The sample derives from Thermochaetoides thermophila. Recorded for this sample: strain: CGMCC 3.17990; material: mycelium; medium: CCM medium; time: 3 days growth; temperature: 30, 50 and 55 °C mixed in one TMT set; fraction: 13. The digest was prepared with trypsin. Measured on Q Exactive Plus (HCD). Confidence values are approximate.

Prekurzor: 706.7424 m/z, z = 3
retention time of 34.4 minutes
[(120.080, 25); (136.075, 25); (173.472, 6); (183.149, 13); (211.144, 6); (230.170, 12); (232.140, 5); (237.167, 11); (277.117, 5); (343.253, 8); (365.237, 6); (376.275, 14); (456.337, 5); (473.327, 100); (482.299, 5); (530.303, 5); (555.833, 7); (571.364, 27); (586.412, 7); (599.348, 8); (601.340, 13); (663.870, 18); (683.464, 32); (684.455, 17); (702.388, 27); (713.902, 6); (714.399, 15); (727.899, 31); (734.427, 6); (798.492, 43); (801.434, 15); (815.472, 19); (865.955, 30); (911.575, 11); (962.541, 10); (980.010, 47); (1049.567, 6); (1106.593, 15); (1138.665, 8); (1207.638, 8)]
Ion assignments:
120.080  Imm-F
230.170  tag ion
232.140  y2
343.253  b1
456.337  b2
530.303  y5
571.364  b3
601.340  y6
702.388  y7
798.492  b5
815.472  y8
911.575  b6
962.541  y9
1049.567  y10
1106.593  y11
1138.665  b9-H2O
1207.638  y12
Peptide call: [TMT6plex]-LIDINLTGSFLTAQAVGR 99%
Molecular formula: C92[13C]4H161N24[15N]O28; Calculated mass: 2117.2047 Da; Mass error: +0.3 ppm; Share of listed intensity explained: 36%; Cleavages seen: 13 of 17; From protein: Uncharacterized protein (CTHT_0044120, G0S908); Protein positions: 192-209; Protein's organism: Chaetomium thermophilum; Observed mass: 2117.205 Da